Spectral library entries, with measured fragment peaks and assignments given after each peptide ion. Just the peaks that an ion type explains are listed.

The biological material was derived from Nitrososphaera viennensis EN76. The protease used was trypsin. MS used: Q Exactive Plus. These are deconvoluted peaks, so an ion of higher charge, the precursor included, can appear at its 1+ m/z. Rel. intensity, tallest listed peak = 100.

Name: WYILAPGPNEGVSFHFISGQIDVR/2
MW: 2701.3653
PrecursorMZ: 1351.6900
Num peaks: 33
227.175 2 IL internal
274.187 32 y2
277.155 3 YI internal
298.212 2 ILA internal
322.155 12 a2
350.150 31 b2
366.177 1 PGPN internal
371.208 7 y3-18
389.214 2 y3
390.241 5 YIL internal
461.274 4 YILA internal
463.234 22 b3
495.218 3 PGPNE internal
576.317 4 b4
619.362 3 a5
647.357 4 b5
687.381 3 y6
774.411 10 y7
887.489 4 y8
1034.559 6 y9
1171.625 6 y10
1318.689 2 y11
1405.719 10 y12
1561.806 6 y14
1901.940 10 y17
1928.963 1 b17
1958.980 3 y18
2038.005 5 y19-18
2056.033 100 y19
2127.064 21 y20
2240.158 3 y21
2429.185 4 b22
2702.368 10 precursor
Chance of being right: 0.99

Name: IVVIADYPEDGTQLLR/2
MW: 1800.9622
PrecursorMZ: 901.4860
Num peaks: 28
136.076 4 Imm-Y
171.149 2 VV-28 internal
175.119 7 y1
185.129 1 IA internal
185.165 36 a2
199.144 3 VV internal
213.160 76 b2
284.196 6 VIA internal
288.203 1 y2
300.156 7 IAD internal
312.228 56 b3
350.134 2 ADY internal
383.264 6 VVIA internal
399.224 10 VIAD internal
401.285 1 y3
425.312 6 b4
463.221 4 IADY internal
496.348 1 b5
611.374 4 b6
687.415 23 y6
802.444 6 y7
931.479 3 y8
1028.537 100 y9
1191.604 34 y10
1306.629 39 y11
1377.666 51 y12
1490.750 20 y13
1589.811 10 y14
Chance of being right: 0.99

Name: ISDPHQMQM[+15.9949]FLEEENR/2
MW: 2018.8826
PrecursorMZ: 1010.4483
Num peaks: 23
175.119 4 y1
207.125 10 PH-28 internal
235.119 69 PH internal
289.162 20 y2
363.177 25 PHQ internal
418.204 18 y3
522.268 8 a5
547.249 19 y4
550.261 16 b5
676.288 25 y5
678.317 9 b6
789.369 5 y6
809.354 9 b7
936.438 32 y7
1019.475 10 y8-64
1211.552 5 y9
1278.578 35 y10-64
1342.589 20 y10
1406.628 38 y11-64
1470.638 30 y11
1640.744 60 y13-64
1687.717 16 y13-17
1704.745 100 y13
Chance of being right: 0.98

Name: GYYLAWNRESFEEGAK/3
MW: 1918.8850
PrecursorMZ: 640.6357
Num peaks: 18
136.076 100 Imm-Y
147.113 13 y1
159.092 5 Imm-W
193.097 51 a2
218.150 5 y2
221.092 12 b2
249.160 12 YL-28 internal
275.171 15 y3
277.154 5 YL internal
384.155 12 b3
404.214 7 y4
533.260 1 y5
583.776 2 y10^2+
767.360 1 y7
1352.620 17 y11
1423.660 45 y12
1536.740 28 y13
1699.804 28 y14
Chance of being right: 0.99